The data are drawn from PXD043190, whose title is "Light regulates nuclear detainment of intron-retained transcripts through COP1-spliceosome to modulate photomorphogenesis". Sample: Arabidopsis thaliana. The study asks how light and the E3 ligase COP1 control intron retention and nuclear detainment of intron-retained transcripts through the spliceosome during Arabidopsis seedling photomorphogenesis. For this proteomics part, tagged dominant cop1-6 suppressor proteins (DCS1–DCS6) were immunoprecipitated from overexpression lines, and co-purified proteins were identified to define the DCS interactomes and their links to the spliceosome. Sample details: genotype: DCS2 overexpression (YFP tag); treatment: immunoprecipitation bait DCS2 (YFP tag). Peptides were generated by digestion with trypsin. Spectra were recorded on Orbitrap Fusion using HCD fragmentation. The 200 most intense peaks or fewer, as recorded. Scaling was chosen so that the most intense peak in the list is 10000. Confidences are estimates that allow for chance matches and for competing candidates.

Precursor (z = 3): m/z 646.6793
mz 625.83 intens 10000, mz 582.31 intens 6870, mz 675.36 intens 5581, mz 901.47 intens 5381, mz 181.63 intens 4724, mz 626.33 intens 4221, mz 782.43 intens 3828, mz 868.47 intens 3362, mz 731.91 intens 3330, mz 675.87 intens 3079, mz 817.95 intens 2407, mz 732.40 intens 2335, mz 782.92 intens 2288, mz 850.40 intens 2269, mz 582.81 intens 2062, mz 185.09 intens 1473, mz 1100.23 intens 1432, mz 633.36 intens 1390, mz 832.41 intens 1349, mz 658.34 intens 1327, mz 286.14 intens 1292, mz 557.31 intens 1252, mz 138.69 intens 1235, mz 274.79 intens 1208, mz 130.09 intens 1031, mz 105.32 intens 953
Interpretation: TTTATLVSPPPSIDRPER, probability 0.90
Cleavages seen: 7 of 17
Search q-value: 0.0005
Assigned peaks: 185.09 (b2-H2O) | 286.14 (b3-H2O) | 557.31 (y4) | 582.31 (y10 2+) | 582.81 (y10 2+ iso1) | 625.83 (y11 2+) | 626.33 (y11 2+ iso1) | 675.36 (y12 2+) | 675.87 (y12 2+ iso1) | 731.91 (y13 2+) | 782.43 (y14 2+) | 782.92 (y14 2+ iso1) | 868.47 (y16 2+)